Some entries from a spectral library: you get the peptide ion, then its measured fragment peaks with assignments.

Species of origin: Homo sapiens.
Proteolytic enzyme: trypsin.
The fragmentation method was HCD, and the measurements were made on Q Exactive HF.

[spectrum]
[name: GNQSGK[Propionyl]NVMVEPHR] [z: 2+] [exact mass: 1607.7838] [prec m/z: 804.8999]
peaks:
m=1309.673 i=39 <y11>
m=1297.721 i=6
m=1296.737 i=11
m=1253.647 i=7
m=1222.639 i=37 <y10>
m=1165.625 i=12 <y9>
m=981.494 i=57 <y8>
m=867.451 i=29 <y7>
m=841.420 i=7 <b8>
m=824.392 i=10 <b8-NH3>
m=807.376 i=6
m=797.427 i=12
m=796.925 i=9
m=796.395 i=13 <precursor-NH3^2>
m=787.448 i=8
m=786.458 i=43
m=768.384 i=71 <y6>
m=740.487 i=67
m=739.485 i=11
m=728.409 i=7
m=710.853 i=10 <y12-NH3^2>
m=710.367 i=9 <y12-H2O^2>
m=683.384 i=7
m=664.315 i=7
m=648.869 i=9
m=637.342 i=29 <y5>
m=538.274 i=55 <y4>
m=520.265 i=6 <y4-H2O>
m=409.231 i=100 <y3>
m=329.184 i=6 <internal SGK[Propionyl]>
m=312.179 i=6 <y2>
m=303.244 i=11
m=300.130 i=10 <b3>
m=283.103 i=10 <b3-NH3>
m=242.150 i=6 <internal GK[Propionyl]>
m=200.103 i=7
m=189.099 i=7
m=175.119 i=37 <y1>
m=172.072 i=10 <b2>
m=140.107 i=32
Conf.: 90%

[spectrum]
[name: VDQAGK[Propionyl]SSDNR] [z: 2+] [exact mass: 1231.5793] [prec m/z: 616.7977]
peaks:
m=1133.529 i=12 <y10>
m=1018.498 i=11 <y9>
m=1001.474 i=9 <y9-NH3>
m=890.434 i=64 <y8>
m=819.572 i=5
m=819.397 i=100 <y7>
m=762.378 i=17 <y6>
m=691.365 i=8
m=599.302 i=22
m=578.255 i=61 <y5>
m=561.234 i=4 <y5-NH3>
m=550.259 i=6
m=549.747 i=6
m=543.374 i=10
m=500.745 i=24 <y9-H2O^2>
m=491.224 i=17 <y4>
m=485.252 i=7
m=457.256 i=4
m=449.786 i=5
m=432.200 i=8
m=414.199 i=10 <b4>
m=404.192 i=7 <y3>
m=343.163 i=31 <b3>
m=343.125 i=4
m=322.189 i=17
m=315.130 i=8 <internal DQA>
m=313.189 i=4 <internal AGK[Propionyl]>
m=303.259 i=10
m=301.130 i=6
m=289.162 i=37 <y2>
m=288.202 i=5
m=244.093 i=20 <internal DQ>
m=215.103 i=15 <b2>
m=200.104 i=6 <internal QA>
m=187.108 i=8 <a2>
m=175.119 i=19 <y1>
m=169.098 i=6
m=140.107 i=23
m=110.072 i=7
m=101.072 i=34 <Q immonium>
Conf.: 90%

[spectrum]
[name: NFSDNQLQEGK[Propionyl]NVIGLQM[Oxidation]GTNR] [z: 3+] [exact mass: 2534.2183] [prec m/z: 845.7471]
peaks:
m=1269.594 i=8
m=1218.619 i=15 <y11>
m=1154.632 i=11 <y11-CH4SO>
m=1150.523 i=10
m=1147.575 i=6
m=1133.494 i=7 <b10>
m=1104.585 i=10 <y10>
m=1076.463 i=11 <b9>
m=1059.435 i=6 <b9-NH3>
m=1040.583 i=7 <y10-CH4SO>
m=1005.518 i=69 <y9>
m=947.433 i=7 <b8>
m=941.521 i=45 <y9-CH4SO>
m=892.433 i=100 <y8>
m=835.413 i=12 <y7>
m=828.434 i=65 <y8-CH4SO>
m=825.455 i=6
m=819.367 i=13 <b7>
m=802.329 i=12 <b7-NH3>
m=722.329 i=21 <y6>
m=706.281 i=11 <b6>
m=695.336 i=12
m=689.252 i=12 <b6-NH3>
m=658.334 i=9
m=613.296 i=8
m=596.271 i=7
m=594.269 i=15 <y5>
m=530.268 i=6 <y5-CH4SO>
m=503.263 i=10 <y9^2>
m=455.265 i=8 <internal GK[Propionyl]NV>
m=447.228 i=17 <y4>
m=356.192 i=11 <internal NQL>
m=303.243 i=9
m=299.173 i=9 <internal K[Propionyl]N>
m=262.119 i=19 <b2>
m=242.150 i=11 <internal QL>
m=234.124 i=33 <a2>
m=214.119 i=7 <internal NV>
m=186.124 i=10 <internal NV-CO>
m=175.119 i=12 <y1>
Conf.: 90%

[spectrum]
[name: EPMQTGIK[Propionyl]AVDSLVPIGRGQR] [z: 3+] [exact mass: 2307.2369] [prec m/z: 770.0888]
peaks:
m=1275.812 i=9
m=1082.646 i=8 <y10>
m=1041.580 i=15 <y19^2>
m=1024.560 i=7
m=1005.057 i=11
m=976.062 i=18 <y18^2>
m=968.047 i=13
m=967.563 i=14
m=943.456 i=7
m=924.492 i=9
m=912.034 i=78 <y17^2>
m=903.023 i=6 <y17-H2O^2>
m=868.460 i=6
m=867.943 i=6
m=861.508 i=100 <y16^2>
m=832.997 i=15 <y15^2>
m=821.927 i=15
m=793.421 i=9
m=783.458 i=8 <y7>
m=776.455 i=63 <y14^2>
m=766.432 i=13 <y7-NH3>
m=715.343 i=8
m=684.393 i=46 <y13^2>
m=670.335 i=16
m=648.868 i=13 <y12^2>
m=638.415 i=8
m=608.252 i=8
m=599.338 i=12 <y11^2>
m=569.243 i=9 <b5-H2O>
m=541.826 i=42 <y10^2>
m=468.193 i=7 <b4-H2O>
m=392.233 i=13 <y7^2>
m=357.160 i=13 <internal PMQ>
m=340.134 i=25 <b3-H2O>
m=260.107 i=12 <internal MQ>
m=216.639 i=7
m=209.093 i=12 <b2-H2O>
m=199.109 i=6 <a2>
m=181.097 i=11
m=175.120 i=15 <y1>
Conf.: 90%

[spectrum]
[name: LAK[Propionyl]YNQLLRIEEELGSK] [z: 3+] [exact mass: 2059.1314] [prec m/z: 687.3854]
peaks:
m=1288.653 i=6
m=1033.603 i=4
m=974.036 i=36 <y16^2>
m=965.532 i=4
m=962.564 i=4
m=938.516 i=56 <y15^2>
m=930.005 i=4 <y15-NH3^2>
m=904.465 i=8 <y8>
m=846.454 i=100 <y14^2>
m=837.943 i=8 <y14-NH3^2>
m=837.450 i=4 <y14-H2O^2>
m=791.386 i=4 <y7>
m=778.448 i=7
m=770.405 i=4
m=764.921 i=44 <y13^2>
m=756.413 i=4 <b6-H2O>
m=707.896 i=7 <y12^2>
m=676.341 i=5
m=662.337 i=6 <y6>
m=643.871 i=7 <y11^2>
m=626.013 i=13 <y15^3>
m=594.327 i=4
m=587.326 i=5 <y10^2>
m=533.296 i=5 <y5>
m=530.785 i=5 <y9^2>
m=522.307 i=4
m=404.251 i=15 <y4>
m=369.250 i=33 <b3>
m=348.194 i=4 <internal K[Propionyl]Y>
m=320.198 i=11 <internal K[Propionyl]Y-CO>
m=303.232 i=6
m=291.167 i=17 <y3>
m=284.161 i=4
m=256.166 i=11 <internal AK[Propionyl]>
m=234.145 i=9 <y2>
m=213.124 i=5
m=185.129 i=16 <b2>
m=175.120 i=5
m=157.134 i=27 <a2>
m=147.113 i=7 <y1>
Conf.: 90%